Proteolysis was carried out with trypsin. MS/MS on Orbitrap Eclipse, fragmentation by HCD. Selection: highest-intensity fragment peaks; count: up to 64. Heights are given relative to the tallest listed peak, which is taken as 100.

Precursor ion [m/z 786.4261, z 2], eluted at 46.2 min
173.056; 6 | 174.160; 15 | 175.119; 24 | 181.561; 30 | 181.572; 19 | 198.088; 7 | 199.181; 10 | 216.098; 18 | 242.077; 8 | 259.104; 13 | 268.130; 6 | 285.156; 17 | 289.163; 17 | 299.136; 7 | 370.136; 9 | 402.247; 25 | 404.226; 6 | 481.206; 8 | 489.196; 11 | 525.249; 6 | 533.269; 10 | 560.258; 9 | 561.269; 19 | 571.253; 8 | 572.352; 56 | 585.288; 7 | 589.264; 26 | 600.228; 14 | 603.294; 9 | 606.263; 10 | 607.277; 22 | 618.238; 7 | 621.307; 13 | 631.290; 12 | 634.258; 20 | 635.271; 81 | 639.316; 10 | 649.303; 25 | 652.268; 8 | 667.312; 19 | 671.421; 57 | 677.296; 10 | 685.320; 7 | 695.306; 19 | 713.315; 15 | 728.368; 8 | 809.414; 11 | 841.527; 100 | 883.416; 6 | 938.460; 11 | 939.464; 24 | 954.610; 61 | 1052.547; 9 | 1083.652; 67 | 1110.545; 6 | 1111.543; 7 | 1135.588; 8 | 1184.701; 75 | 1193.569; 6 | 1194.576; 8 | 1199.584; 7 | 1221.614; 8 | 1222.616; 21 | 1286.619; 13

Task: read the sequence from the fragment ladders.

With m/z 786.4261 and charge 2+, the precursor has a neutral mass of 1570.838 Da.

Series: y; read from: C-terminus; start: water plus a proton (19.018):
y1 175.119: +156.101 = R
y2 289.163: +114.044 = N
y3 402.247: +113.084 = L/I
y 572.352: +170.105 = a gap (could be A + V, or G + L/I, in either order)
y 671.421: +99.069 = V
y 841.527: +170.106 = a gap (could be A + V, or G + L/I, in either order)
y 954.610: +113.083 = L/I
y 1083.652: +129.042 = E
y 1184.701: +101.049 = T
Last y ion to MH+: 387.14 = unidentified residues

b series read N-terminus first; origin at a proton (1.007):
b2 173.056: +172.049 = a gap (could be D + G, in either order)
b 489.196: +316.140 = a gap (could be C(+57.02) + R, in either order)
b 618.238: +129.042 = E

Between the cleavages of b 173.056 and y 1184.701, by the precursor mass: 215.10 = a gap (could be N + T, or Q + S, in either order)

Putting the steps together: (172.049 Da)(215.10 Da)TEL(170.106 Da)V(170.105 Da)LNR. This is not a full sequence. L is written for L/I.

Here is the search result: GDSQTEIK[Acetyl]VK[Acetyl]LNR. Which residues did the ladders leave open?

GD accounts for the 172.049 gap (calc. 172.048).
SQ accounts for the 215.10 gap (calc. 215.091).
K[Acetyl] accounts for the 170.106 gap (calc. 170.106).
K[Acetyl] accounts for the 170.105 gap (calc. 170.106).
The peptide's calculated mass is 1570.831 Da.

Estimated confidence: 90%
Fragment assignments: y1+ = 175.119, y2+ = 289.163, y3+ = 402.247, y4+ = 572.352, y5+ = 671.421, y6+ = 841.527, y7+ = 954.610, y8+ = 1083.652, y9+ = 1184.701, b2+ = 173.056, b5+ = 489.196, b6+ = 618.238, b3-H2O+ = 242.077, b4-H2O+ = 370.136, b6-H2O+ = 600.228, b7-H2O+ = 713.315, b8-H2O+ = 883.416, internal-SQ-H2O = 198.088, internal-SQ = 216.098